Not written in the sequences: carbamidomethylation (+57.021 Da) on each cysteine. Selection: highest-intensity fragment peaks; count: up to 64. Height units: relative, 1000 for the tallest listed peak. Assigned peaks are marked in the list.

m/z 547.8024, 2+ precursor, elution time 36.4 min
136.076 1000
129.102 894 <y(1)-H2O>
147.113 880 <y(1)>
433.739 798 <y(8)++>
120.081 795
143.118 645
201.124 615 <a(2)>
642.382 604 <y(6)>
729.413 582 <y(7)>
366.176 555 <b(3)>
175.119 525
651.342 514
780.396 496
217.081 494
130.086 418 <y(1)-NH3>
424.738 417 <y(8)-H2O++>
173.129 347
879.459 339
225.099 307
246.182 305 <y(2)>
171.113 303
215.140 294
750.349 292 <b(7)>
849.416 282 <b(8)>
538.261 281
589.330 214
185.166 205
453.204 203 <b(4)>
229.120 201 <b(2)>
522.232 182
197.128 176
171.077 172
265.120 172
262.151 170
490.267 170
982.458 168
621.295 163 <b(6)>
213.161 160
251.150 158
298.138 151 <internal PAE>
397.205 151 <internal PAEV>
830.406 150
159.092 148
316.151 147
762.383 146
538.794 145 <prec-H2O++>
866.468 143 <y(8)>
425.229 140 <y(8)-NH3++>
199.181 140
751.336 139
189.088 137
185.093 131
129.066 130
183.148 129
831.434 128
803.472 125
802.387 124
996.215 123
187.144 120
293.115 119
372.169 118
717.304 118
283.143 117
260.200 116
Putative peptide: DLHSPAEVVK
Certainty: confident, 99%
Monoisotopic mass: 1093.5768 Da; Explained intensity: 42%; Observed mass: 1093.590 Da

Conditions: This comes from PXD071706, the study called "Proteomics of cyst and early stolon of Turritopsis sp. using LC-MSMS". Conditions of this sample: organism: Turritopsis sp; material: cyst; treatment: mechanical injury. Protease: trypsin. The instrument in this experiment was LTQ Orbitrap; ions were fragmented by HCD.